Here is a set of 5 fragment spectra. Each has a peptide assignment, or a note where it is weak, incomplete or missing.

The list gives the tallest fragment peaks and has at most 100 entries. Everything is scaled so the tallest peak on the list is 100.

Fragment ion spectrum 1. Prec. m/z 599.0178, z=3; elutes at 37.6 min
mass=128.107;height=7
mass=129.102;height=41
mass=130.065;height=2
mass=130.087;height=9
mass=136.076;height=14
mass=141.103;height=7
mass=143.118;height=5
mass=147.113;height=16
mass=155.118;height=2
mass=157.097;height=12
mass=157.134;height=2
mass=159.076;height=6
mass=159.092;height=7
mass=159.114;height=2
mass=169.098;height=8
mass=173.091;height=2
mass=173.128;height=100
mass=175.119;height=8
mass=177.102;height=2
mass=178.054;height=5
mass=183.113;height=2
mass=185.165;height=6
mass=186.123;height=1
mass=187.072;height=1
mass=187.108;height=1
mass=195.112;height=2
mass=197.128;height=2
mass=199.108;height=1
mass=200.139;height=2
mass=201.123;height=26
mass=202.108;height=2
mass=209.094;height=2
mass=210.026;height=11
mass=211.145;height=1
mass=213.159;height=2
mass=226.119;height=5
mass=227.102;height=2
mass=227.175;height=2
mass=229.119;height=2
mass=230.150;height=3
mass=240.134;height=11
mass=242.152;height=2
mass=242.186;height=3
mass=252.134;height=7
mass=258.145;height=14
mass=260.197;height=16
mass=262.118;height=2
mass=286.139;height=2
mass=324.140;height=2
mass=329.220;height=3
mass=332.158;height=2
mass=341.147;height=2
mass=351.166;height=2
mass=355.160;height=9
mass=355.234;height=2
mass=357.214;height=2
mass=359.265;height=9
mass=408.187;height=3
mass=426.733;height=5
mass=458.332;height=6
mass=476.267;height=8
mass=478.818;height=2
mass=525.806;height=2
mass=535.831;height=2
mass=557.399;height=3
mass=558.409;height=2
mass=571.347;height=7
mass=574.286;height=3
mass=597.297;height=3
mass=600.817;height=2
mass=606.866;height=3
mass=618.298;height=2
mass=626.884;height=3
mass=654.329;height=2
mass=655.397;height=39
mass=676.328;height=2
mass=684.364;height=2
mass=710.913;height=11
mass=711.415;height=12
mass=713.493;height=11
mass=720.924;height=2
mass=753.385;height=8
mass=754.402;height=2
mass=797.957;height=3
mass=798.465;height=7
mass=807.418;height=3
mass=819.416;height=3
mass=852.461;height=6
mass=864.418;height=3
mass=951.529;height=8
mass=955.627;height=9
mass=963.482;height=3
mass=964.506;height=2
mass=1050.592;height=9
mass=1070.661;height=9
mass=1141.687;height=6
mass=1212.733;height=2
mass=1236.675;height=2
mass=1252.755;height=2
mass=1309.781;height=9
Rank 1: TVGVEPAADGK(cam)GVVVVIK
Reliability: 0.70
Fragment annotation: 147.113 y1 | 260.197 y2 | 359.265 y3 | 458.332 y4 | 557.399 y5 | 713.493 y7 | 955.627 y9 | 1070.661 y10 | 535.831 y10++ | 1141.687 y11 | 571.347 y11++ | 1212.733 y12 | 606.866 y12++ | 1309.781 y13 | 655.397 y13++ | 797.957 y16++ | 201.123 b2 | 258.145 b3 | 357.214 b4 | 129.102 y1-H2O | 130.087 y1-NH3 | 242.186 y2-H2O | 710.913 y14-H2O++ | 711.415 y14-NH3++ | 183.113 b2-H2O | 240.134 b3-H2O | 173.128 a2 | 230.150 a3 | 329.220 a4 | 141.103 internal PA-CO | 157.097 internal VG | 159.076 internal AD-CO | 169.098 internal PA | 185.165 internal VI-CO | 187.072 internal AD | 199.108 internal EP-CO | 209.094 internal EP-H2O | 213.159 internal VI | 227.102 internal EP | 229.119 internal VE | 286.139 internal GVE | 355.160 internal PAAD | 355.234 internal GVVV | 597.297 internal PAADGK(cam)

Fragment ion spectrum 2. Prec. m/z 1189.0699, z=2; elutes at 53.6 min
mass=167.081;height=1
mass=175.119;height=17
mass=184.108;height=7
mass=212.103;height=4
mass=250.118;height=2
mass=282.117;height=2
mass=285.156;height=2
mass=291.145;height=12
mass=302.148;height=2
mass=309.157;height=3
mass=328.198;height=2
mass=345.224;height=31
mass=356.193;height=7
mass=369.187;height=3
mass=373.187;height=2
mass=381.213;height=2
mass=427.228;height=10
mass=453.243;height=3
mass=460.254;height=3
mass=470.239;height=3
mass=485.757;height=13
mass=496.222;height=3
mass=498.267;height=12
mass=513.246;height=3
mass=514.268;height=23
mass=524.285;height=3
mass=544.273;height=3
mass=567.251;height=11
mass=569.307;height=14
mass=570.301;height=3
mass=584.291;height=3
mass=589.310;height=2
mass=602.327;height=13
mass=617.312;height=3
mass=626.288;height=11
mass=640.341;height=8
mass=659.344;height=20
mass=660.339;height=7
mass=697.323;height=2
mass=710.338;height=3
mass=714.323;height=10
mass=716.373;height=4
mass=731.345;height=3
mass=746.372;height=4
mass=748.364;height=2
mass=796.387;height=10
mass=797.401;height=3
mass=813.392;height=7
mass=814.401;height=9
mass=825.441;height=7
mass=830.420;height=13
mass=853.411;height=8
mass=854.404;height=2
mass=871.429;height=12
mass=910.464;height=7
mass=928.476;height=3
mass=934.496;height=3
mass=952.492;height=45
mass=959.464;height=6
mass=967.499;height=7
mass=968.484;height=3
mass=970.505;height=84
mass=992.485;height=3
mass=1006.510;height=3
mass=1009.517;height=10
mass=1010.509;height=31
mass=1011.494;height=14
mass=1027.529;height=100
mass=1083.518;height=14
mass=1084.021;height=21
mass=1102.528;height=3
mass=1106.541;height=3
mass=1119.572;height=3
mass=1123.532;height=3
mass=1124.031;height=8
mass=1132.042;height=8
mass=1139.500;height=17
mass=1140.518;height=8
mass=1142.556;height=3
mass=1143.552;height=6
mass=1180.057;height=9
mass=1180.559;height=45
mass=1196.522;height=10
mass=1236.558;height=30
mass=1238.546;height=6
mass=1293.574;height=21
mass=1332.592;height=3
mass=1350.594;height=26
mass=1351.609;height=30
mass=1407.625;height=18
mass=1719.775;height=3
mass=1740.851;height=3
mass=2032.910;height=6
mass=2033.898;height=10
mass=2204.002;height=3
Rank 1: NPPGFAFVEFEDPRD(cam)AADAVR
Reliability: 0.60
Alternatives: NPPGFAFVEFEDPRDAAD(cam)AVR, probability 0.05
The peaks do not settle the modification site.
Fragment annotation (top candidate): 175.119 y1 | 345.224 y3 | 460.254 y4 | 602.327 y6 | 1027.529 y9 | 1142.556 y10 | 1083.518 y19++ | 1132.042 y20++ | 212.103 b2 | 309.157 b3 | 513.246 b5 | 731.345 b7 | 830.420 b8 | 959.464 b9 | 1106.541 b10 | 1350.594 b12 | 2032.910 b18 | 328.198 y3-NH3 | 514.268 y5-NH3 | 1009.517 y9-H2O | 1010.509 y9-NH3 | 1123.532 y20-NH3++ | 291.145 b3-H2O | 496.222 b5-NH3 | 567.251 b6-NH3 | 714.323 b7-NH3 | 813.392 b8-NH3 | 1332.592 b12-H2O | 184.108 a2 | 1180.057 precursor-H2O++ | 1180.559 precursor-NH3++ | 302.148 internal PGF | 369.187 internal DPR | 373.187 internal PGFA | 470.239 internal PPGFA | 617.312 internal PPGFAF | 1084.021 y19++ 13C | 1124.031 y20-NH3++ 13C | 1351.609 b12 13C | 2033.898 b18 13C

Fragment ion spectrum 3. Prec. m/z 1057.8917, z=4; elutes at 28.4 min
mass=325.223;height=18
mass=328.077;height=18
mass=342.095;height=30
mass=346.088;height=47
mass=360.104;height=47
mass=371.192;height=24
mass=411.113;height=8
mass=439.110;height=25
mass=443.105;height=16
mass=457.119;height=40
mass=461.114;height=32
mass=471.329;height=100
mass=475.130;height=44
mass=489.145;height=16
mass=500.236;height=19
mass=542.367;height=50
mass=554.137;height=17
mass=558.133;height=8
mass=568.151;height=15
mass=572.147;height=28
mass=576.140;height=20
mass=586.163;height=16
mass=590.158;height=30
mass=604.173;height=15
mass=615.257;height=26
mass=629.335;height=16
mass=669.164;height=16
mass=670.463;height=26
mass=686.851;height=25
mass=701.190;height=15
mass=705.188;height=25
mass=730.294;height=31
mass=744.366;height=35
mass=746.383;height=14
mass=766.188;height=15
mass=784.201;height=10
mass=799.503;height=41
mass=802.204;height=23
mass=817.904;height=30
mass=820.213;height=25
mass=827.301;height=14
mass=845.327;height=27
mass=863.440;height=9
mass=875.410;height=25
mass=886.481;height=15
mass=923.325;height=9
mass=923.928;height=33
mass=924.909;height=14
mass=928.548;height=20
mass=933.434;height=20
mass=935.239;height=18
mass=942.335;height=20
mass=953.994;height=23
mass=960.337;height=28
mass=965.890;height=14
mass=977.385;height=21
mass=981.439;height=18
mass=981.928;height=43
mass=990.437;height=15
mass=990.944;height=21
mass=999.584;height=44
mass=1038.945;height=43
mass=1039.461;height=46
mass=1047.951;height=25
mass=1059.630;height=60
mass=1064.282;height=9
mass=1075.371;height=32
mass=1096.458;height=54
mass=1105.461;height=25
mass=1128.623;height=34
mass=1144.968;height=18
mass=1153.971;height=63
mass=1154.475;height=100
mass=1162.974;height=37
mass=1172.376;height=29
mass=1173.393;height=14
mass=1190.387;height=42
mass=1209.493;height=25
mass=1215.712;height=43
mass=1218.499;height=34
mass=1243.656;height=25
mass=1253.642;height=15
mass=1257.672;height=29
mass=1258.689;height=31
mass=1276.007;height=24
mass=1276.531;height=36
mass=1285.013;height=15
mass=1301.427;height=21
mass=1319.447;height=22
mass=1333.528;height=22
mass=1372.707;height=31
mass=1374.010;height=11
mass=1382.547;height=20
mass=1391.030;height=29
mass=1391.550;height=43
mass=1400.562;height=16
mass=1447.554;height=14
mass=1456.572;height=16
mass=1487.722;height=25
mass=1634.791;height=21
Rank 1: unassigned

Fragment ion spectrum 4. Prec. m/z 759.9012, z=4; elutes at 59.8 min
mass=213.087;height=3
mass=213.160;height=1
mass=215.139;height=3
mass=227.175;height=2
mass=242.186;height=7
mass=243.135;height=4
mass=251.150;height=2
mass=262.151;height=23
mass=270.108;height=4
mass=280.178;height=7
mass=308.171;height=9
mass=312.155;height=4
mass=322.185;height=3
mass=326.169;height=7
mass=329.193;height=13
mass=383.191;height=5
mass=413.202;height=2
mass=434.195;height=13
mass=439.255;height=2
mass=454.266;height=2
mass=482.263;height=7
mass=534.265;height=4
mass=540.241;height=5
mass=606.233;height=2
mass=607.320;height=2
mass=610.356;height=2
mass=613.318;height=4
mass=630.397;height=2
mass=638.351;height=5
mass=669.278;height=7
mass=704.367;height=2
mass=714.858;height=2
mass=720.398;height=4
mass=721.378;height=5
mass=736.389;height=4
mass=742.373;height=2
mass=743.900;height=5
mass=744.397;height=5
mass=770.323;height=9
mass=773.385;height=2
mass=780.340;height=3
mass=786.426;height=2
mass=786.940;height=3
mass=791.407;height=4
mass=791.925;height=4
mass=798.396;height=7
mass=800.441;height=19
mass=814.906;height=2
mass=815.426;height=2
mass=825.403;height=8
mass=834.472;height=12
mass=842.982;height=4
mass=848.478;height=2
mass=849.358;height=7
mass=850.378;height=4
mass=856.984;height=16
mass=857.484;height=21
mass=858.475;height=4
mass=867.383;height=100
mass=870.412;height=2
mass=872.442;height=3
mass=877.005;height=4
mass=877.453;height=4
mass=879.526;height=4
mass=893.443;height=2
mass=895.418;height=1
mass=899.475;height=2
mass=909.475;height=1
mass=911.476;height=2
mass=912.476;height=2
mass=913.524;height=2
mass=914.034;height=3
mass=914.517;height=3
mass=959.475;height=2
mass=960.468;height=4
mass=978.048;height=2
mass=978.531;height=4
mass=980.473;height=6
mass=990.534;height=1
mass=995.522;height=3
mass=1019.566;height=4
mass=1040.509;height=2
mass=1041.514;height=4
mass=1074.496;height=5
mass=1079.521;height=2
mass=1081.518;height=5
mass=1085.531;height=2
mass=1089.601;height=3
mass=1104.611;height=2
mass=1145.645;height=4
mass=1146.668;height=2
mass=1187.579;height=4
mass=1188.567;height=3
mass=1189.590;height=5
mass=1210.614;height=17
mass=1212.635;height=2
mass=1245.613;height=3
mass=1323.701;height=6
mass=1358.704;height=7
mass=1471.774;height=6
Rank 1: LKPGDLVGVNKDSYLILETLPTEYDSR picked at isotope +1
Reliability: 0.60
Fragment annotation: 262.151 y2 | 540.241 y4 | 669.278 y5 | 770.323 y6 | 867.383 y7 | 434.195 y7++ | 980.473 y8 | 1081.518 y9 | 242.186 b2 | 879.526 b9 | 743.900 b14++ | 800.441 b15++ | 856.984 b16++ | 913.524 b17++ | 978.048 b18++ | 791.925 b15-NH3++ | 848.478 b16-NH3++ | 1019.566 b19-H2O++ | 213.160 internal LV | 215.139 internal TL | 227.175 internal LI | 243.135 internal LE | 270.108 internal PGD | 383.191 internal PGDL | 482.263 internal PGDLV | 744.397 b14++ 13C | 857.484 b16++ 13C

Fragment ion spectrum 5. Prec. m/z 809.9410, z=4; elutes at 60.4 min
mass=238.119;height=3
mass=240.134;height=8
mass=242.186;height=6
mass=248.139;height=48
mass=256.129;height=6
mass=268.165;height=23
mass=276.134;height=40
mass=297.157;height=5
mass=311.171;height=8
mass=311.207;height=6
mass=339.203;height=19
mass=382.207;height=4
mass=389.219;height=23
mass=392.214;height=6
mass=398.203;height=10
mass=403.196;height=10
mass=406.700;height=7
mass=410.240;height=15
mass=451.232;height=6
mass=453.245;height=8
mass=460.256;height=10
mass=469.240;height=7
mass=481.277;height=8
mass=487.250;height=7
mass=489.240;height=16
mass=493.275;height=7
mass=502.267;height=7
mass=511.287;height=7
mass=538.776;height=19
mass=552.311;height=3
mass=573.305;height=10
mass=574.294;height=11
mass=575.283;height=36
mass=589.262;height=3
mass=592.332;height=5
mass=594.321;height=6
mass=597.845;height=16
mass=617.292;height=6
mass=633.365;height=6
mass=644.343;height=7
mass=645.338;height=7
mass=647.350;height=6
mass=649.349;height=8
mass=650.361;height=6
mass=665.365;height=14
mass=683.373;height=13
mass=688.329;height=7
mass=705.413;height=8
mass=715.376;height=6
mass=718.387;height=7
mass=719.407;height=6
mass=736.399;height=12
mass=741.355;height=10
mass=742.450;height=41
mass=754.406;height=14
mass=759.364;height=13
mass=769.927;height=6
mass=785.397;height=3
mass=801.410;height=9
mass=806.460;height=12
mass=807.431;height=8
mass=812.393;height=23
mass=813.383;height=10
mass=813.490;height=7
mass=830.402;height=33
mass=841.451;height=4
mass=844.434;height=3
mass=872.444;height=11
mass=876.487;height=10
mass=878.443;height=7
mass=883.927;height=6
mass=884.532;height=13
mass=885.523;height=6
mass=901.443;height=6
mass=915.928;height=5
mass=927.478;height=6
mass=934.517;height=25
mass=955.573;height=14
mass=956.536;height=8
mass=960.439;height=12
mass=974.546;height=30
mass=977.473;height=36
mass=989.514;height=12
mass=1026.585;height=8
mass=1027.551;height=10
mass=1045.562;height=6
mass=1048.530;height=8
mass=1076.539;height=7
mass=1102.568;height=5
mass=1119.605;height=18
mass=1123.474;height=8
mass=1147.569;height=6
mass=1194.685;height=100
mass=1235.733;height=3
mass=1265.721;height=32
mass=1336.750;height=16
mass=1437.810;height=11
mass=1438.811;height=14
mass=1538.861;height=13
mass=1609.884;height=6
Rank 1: (cam)-AFLADPSAFVAAAPVAAATTAAPAAAAAPAKVEAK
Reliability: 0.75
Fragment annotation: 742.450 y7 | 813.490 y8 | 884.532 y9 | 955.573 y10 | 1026.585 y11 | 1194.685 y13 | 597.845 y13++ | 1265.721 y14 | 633.365 y14++ | 1336.750 y15 | 1437.810 y16 | 719.407 y16++ | 1538.861 y17 | 769.927 y17++ | 1609.884 y18 | 876.487 y20++ | 974.546 y22++ | 276.134 b2 | 389.219 b3 | 460.256 b4 | 575.283 b5 | 759.364 b7 | 830.402 b8 | 977.473 b9 | 1076.539 b10 | 1147.569 b11 | 741.355 b7-H2O | 812.393 b8-H2O | 248.139 a2 | 238.119 internal PSA-H2O | 240.134 internal AAP | 256.129 internal PSA | 268.165 internal APV | 311.171 internal AAAP | 339.203 internal AAPV | 382.207 internal PAAAA | 403.196 internal PSAF | 410.240 internal PVAAA | 453.245 internal PAAAAA | 502.267 internal PSAFV | 511.287 internal PVAAAT | 573.305 internal PSAFVA | 1438.811 y16 13C

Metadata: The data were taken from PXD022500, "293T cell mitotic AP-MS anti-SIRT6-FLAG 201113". Taxonomy: Homo sapiens. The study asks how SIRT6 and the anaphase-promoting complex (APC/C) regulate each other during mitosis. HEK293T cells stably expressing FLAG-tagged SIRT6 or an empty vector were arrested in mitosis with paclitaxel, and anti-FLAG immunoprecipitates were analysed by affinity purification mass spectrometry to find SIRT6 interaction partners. Conditions of this sample: strain: HEK293T; material: cells; treatment: paclitaxel (mitotic arrest); time: mitosis; medium: DMEM with 10% fetal bovine serum; extract: anti-FLAG immunoprecipitation, in-gel digest. Proteins were cut into peptides with trypsin. The instrument in this experiment was Q Exactive HF; ions were fragmented by HCD.